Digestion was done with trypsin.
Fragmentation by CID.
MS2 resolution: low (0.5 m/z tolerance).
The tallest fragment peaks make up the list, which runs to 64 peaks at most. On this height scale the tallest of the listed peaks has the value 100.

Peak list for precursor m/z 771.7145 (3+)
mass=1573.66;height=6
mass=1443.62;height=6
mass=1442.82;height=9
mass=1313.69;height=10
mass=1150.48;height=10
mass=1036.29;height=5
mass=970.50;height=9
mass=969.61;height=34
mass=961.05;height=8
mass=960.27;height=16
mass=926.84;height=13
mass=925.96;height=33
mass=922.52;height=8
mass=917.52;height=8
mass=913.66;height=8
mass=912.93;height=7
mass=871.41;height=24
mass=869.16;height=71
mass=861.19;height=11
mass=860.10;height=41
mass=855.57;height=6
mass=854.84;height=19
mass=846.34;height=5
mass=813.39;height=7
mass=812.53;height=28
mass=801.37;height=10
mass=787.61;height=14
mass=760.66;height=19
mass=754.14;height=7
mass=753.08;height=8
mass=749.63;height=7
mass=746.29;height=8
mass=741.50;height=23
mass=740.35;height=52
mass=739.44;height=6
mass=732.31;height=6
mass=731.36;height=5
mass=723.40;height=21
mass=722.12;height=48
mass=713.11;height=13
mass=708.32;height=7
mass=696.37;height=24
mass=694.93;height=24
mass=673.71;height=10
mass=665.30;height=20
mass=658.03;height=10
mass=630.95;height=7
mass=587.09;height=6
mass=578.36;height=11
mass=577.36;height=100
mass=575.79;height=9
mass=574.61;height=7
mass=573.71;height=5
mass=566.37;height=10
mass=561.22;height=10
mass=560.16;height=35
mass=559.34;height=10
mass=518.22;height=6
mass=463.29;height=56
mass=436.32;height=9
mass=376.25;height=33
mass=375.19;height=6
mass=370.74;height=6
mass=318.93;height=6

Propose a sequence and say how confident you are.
{"LTHDVELNLDYEMYNSK(tmt)": "99%"}

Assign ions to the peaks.
* 370.74 = y4^2+
* 376.25 = y1
* 436.32 = y5^2+
* 463.29 = y2
* 518.22 = b9^2+
* 559.34 = y3-18
* 566.37 = b5
* 575.79 = b10^2+
* 577.36 = y3
* 578.36 = y3 13C
* 630.95 = y8-18^2+
* 696.37 = y9^2+
* 722.12 = b12^2+
* 723.40 = y4-17
* 740.35 = y4
* 741.50 = y4 13C
* 787.61 = b13^2+
* 801.37 = y11-17^2+ or y11-18^2+
* 860.10 = b14-18^2+
* 869.16 = b14^2+
* 871.41 = y5
* 922.52 = b8
* 925.96 = b15^2+
* 969.61 = b16^2+
* 1150.48 = b10
* 1313.69 = b11
* 1573.66 = b13

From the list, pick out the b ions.
b5, b8, b9, b10, b11, b12, b13, b14, b15 and b16.